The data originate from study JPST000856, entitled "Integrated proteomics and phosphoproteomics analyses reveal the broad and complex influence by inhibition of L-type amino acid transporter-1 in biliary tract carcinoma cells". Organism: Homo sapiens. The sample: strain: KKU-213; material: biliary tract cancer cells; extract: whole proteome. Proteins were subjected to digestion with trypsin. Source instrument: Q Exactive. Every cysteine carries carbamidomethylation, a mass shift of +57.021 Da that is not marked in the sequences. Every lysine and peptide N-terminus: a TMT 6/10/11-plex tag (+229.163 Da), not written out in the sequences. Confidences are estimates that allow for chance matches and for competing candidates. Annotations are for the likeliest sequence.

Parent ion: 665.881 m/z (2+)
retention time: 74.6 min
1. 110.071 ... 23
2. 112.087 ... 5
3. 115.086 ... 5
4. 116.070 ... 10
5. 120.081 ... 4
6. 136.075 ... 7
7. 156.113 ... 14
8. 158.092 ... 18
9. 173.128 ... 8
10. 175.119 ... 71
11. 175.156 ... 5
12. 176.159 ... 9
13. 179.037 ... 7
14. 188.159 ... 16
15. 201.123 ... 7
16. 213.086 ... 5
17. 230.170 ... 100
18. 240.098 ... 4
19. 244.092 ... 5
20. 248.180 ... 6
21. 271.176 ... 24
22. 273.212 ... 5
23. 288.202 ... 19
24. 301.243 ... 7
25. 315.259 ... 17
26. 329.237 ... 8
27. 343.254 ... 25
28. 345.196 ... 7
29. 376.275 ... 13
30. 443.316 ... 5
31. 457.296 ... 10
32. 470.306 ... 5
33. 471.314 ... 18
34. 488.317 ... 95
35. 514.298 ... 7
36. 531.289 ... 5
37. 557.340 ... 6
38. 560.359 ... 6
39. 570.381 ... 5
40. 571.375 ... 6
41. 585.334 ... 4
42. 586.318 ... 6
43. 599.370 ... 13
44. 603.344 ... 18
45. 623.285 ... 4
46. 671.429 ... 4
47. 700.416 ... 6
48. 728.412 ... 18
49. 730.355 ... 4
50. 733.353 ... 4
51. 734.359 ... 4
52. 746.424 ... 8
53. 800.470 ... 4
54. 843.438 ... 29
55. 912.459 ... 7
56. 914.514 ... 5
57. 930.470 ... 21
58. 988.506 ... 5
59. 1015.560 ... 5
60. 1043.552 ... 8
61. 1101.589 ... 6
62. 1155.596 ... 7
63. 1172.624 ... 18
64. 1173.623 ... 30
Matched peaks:
imm(R-NH3) 112.087
y_1-NH3 158.092
internal SI-CO 173.128
y_1 175.119
internal SI 201.123
cleaved tag 230.170
y_2-NH3 271.176
y_2 288.202
a_1 315.259
b_1 343.254
a_2 443.316
y_4-H2O 470.306
b_2 471.314
y_4 488.317
a_3 571.375
y_5-H2O 585.334
y_5-NH3 586.318
b_3 599.370
y_5 603.344
a_4 700.416
b_4 728.412
b_5 843.438
b_6-H2O 912.459
b_6 930.470
y_8 988.506
a_7 1015.560
b_7 1043.552
Proposed peptides:
1. LQQEN[Deamidated]SILR [0.99]
Modifications: deamidation on N5; Theoretical neutral mass: 1329.7455 Da; Cleavages seen: 8 of 8; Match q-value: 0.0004; Observed mass: 1329.747 Da; Residues the ladder does not order: none